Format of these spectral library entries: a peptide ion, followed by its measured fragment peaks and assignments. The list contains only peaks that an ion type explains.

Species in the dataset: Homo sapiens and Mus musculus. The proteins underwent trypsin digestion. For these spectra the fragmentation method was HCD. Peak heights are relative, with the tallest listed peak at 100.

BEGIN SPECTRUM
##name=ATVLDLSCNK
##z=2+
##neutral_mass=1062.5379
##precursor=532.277
mz	INTENSITY %	annotation
129.10	94	y1-18
130.09	38	y1-17
145.10	39	a2
147.11	76	y1
155.08	21	b2-18
173.09	37	b2
244.17	13	a3
254.15	56	b3-18
261.16	13	y2
364.16	20	y3
451.19	27	y4
564.28	33	y5
679.31	80	y6
792.39	100	y7
891.46	51	y8
END SPECTRUM
Confidence: 99%

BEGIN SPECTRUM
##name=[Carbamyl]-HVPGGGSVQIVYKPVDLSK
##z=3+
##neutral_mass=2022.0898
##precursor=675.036
mz	INTENSITY %	annotation
110.07	41	H immonium
127.09	4	PG-28 internal
129.10	33	y1-18
130.09	10	y1-17
136.08	10	Y immonium
147.11	18	y1
153.08	29	a1
155.08	4	PG internal
169.14	3	VP-28 internal
181.07	100	b1
185.17	20	IV-28 internal
197.13	3	VP internal
201.12	4	LS internal
213.16	8	IV internal
216.13	3	y2-18
228.14	3	VQ internal
234.15	10	y2
242.15	4	QI internal
252.14	12	a2
269.12	5	PGGG internal
280.14	56	b2
292.17	3	YK internal
312.16	5	PVD internal
347.23	9	y3
356.16	6	PGGGS internal
455.22	5	PGGGSV internal
462.26	7	y4
658.38	34	y6
669.36	5	p-17^3
786.48	16	y7
795.44	17	y15^2
823.95	5	y16^2
824.46	8	y16^2 13C
845.40	5	b9-17
862.43	4	b9
872.49	81	y17^2
922.03	5	y18^2
949.53	19	y8
1048.60	23	y9
1161.69	12	y10
1272.72	5	y11-17
1289.75	10	y11
END SPECTRUM
Confidence: 90%